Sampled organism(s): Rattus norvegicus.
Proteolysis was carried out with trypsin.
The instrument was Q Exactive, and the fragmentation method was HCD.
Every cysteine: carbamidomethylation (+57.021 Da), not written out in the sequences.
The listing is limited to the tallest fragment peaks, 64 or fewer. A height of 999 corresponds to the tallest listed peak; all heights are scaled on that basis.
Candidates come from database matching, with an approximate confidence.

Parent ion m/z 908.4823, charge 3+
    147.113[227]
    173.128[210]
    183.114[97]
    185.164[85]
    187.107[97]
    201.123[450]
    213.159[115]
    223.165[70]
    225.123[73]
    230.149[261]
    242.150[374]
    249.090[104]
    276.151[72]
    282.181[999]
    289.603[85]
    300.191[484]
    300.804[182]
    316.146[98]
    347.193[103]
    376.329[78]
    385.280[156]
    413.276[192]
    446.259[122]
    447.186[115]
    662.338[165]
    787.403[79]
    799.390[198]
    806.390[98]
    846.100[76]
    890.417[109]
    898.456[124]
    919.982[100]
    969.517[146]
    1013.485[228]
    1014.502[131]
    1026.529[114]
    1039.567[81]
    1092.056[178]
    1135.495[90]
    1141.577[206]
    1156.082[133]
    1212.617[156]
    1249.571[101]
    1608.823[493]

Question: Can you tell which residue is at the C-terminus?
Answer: Lysine, symbol K.

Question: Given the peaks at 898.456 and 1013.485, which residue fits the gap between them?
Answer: Observed 115.029, residue mass 115.027, matched to aspartate (D).

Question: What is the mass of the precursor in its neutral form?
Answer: 2722.425 Da. Working: subtract the proton mass 1.00728 from the m/z, then multiply by 3.

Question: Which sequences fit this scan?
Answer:
  LSVLQMDVTKPEQIKDVHSEVAEK (prob. 0.99)

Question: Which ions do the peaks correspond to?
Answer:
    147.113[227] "y1"
    173.128[210] "a2"
    183.114[97] "b2-H2O"
    185.164[85] "VL-CO internal"
    187.107[97] "SV internal"
    201.123[450] "b2"
    213.159[115] "VL internal"
    223.165[70] "?"
    225.123[73] "?"
    230.149[261] "TK internal"
    242.150[374] "LQ internal"
    249.090[104] "?"
    276.151[72] "y2"
    282.181[999] "b3-H2O"
    289.603[85] "?"
    300.191[484] "b3"
    300.804[182] "?"
    316.146[98] "?"
    347.193[103] "y3"
    376.329[78] "?"
    385.280[156] "a4"
    413.276[192] "b4"
    446.259[122] "y4"
    447.186[115] "?"
    662.338[165] "y6"
    787.403[79] "b7"
    799.390[198] "y7"
    806.390[98] "?"
    846.100[76] "?"
    890.417[109] "?"
    898.456[124] "y8"
    919.982[100] "?"
    969.517[146] "b9-H2O"
    1013.485[228] "y9"
    1014.502[131] "?"
    1026.529[114] "y18++"
    1039.567[81] "?"
    1092.056[178] "y19++"
    1135.495[90] "?"
    1141.577[206] "y10"
    1156.082[133] "y20++"
    1212.617[156] "y21++"
    1249.571[101] "?"
    1608.823[493] "y14"

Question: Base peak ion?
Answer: The annotation at m/z 282.181 is b3-H2O, which stands for the first 3 residues (LSV), charge 1+ after loss of water.

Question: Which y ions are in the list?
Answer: y1, y2, y3, y4, y6, y7, y8, y9, y10, y14, y18, y19, y20 and y21.

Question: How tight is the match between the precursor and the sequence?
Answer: theoretical_mz=908.4810; error=+1.4 ppm.